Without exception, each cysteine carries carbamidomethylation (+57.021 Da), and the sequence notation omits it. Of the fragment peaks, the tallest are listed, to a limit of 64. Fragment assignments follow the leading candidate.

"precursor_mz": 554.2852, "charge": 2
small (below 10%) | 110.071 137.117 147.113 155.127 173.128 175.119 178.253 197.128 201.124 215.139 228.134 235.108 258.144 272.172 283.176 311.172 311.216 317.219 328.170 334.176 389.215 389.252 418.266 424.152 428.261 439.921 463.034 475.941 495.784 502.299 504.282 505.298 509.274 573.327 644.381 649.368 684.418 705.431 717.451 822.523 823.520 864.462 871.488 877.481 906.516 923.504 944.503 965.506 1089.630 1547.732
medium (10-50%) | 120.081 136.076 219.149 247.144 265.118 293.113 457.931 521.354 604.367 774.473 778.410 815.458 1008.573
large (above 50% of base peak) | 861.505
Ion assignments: imm(Y) at 136.076, y1-H2O at 137.117, y1 at 155.127, a2 at 265.118, b2 at 293.113, y3 at 311.216, b3 at 424.152, y5 at 521.354, y6 at 684.418, y7 at 815.458, y8 at 944.503
Peptide matches:
1) YEMYPLGVK[Label:13C(6)15N(2)] | near certain, 99%
Formula: C46[13C]6H78N8[15N]2O14S
Precursor error: -0.3 ppm
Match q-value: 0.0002
From protein: D-beta-hydroxybutyrate dehydrogenase, mitochondrial (BDH1, Q02338)
Protein's organism: Homo sapiens
Neutral mass: 1106.556 Da
Order not fixed by the main ion series: P5-L6, G7-V8

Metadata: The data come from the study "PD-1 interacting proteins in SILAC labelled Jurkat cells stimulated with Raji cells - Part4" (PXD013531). The sample analysed here came from Homo sapiens. Sample details: strain: Jurkat T cells with heavy-labelled Raji B cells; material: PD-1-OST affinity-purified complexes from cell lysate; extract: Strep-Tactin affinity purification. Digestion of the proteins employed trypsin. Instrument: Orbitrap Fusion Lumos. These are deconvoluted peaks, so an ion of higher charge, the precursor included, can appear at its 1+ m/z.